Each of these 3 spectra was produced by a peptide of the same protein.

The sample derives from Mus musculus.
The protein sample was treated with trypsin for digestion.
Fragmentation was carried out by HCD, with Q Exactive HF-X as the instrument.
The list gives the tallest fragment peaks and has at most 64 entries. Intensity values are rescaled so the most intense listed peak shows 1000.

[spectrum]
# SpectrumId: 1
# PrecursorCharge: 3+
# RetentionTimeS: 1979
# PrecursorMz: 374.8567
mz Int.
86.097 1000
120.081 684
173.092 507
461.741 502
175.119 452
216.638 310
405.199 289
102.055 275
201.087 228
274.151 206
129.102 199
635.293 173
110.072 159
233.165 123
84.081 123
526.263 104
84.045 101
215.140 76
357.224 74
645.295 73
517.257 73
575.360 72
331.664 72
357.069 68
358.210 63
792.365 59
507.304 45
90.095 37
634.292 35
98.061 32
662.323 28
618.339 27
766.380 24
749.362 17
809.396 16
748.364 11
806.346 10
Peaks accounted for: y(1) +R (175.119), y(3)^2 +TR (216.638), y(4)^2 +D (274.151), y(5) +D (662.323), y(5)^2 (331.664), y(6) +F (809.396), y(6)^2 (405.199), y(7)^2 +L (461.741), y(8)^2 +E (526.263), b(2) +AE (201.087), y(5)-NH3 (645.295), y(6)-NH3 (792.365), y(8)-H2O^2 (517.257), a(2) (173.092), imm(E-H2O) (84.045), imm(L/I) (86.097), imm(E) (102.055), imm(F) (120.081)
ID: AELFDDTRR
Estimated probability: 99%

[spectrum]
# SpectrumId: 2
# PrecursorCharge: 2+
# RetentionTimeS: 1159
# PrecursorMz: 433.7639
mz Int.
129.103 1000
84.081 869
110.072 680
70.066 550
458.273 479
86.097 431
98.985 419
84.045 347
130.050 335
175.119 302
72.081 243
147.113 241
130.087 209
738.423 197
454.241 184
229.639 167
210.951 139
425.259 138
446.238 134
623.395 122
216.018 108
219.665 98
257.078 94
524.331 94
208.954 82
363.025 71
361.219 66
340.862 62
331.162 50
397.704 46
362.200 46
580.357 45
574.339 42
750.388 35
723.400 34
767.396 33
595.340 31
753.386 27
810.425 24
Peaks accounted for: y(1) +R (175.119), y(3) +IH (425.259), y(4) +V (524.331), y(5) +V (623.395), y(6) +D (738.423), imm(V) (72.081), imm(K-NH3) (84.081), imm(L/I) (86.097), imm(H) (110.072)
ID: KDVVIHR
Estimated probability: 98%

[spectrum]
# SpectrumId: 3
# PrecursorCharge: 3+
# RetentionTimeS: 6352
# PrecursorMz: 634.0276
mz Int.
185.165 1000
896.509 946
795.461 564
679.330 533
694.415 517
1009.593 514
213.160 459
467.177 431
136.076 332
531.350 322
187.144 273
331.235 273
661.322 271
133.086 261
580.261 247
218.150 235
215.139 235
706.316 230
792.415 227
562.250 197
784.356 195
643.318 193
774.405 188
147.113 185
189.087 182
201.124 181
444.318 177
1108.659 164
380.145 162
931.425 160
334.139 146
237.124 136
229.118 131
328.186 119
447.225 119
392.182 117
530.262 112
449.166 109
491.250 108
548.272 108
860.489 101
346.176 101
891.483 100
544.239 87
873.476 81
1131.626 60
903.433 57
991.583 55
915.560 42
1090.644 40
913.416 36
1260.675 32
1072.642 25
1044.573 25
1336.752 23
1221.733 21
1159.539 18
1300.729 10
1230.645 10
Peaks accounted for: y(1) +K (147.113), y(2) +A (218.150), y(3) +L (331.235), y(4) +L (444.318), y(5) +S (531.350), y(6) +Y (694.415), y(7) +T (795.461), y(8) +T (896.509), y(9) +I (1009.593), y(10) +V (1108.659), b(2) +VL (213.160), b(6) (679.330), b(7) +I (792.415), b(8) +V (891.483), y(2)-NH3 (201.124), y(9)-H2O (991.583), y(10)-H2O (1090.644), b(6)-H2O (661.322), b(7)-H2O (774.405), b(8)-H2O (873.476), a(2) (185.165), int IT-CO (187.144), int ST (189.087), int IT (215.139), int DI (229.118), int DIV (328.186), int TYD (380.145), int YDI (392.182), int STYD (467.177), int YDIV (491.250), imm(Y) (136.076)
ID: VLSTYDIVITTYSLLAK
Estimated probability: 99%

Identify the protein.
Transcription termination factor 2 (Ttf2, Q5NC05).

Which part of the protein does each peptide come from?
VLSTYDIVITTYSLLAK (661-677), AELFDDTRR (957-965), KDVVIHR (1085-1091).

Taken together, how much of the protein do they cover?
They account for 33 of the protein's 1138 residues (3%).